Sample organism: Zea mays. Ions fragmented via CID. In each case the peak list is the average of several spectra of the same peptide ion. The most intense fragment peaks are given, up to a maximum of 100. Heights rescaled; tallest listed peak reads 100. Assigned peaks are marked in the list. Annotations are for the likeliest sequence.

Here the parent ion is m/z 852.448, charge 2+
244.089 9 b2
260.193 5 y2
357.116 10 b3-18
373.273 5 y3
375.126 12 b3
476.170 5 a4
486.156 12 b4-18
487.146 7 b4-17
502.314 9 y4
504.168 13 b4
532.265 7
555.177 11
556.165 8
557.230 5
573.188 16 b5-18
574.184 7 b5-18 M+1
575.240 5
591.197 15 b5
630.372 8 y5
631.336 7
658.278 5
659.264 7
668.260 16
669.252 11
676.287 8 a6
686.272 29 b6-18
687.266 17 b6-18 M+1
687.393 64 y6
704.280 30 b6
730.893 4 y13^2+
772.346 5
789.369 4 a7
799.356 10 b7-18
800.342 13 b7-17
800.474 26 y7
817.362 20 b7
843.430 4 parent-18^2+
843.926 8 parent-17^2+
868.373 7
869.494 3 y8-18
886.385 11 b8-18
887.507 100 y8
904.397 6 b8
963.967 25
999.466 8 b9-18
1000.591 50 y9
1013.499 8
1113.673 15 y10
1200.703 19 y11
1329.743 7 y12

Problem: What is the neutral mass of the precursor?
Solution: 1702.881 Da [(m/z − 1.00728) × 2].

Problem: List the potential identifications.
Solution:
* ENMESLISIGQELLK, probability 0.99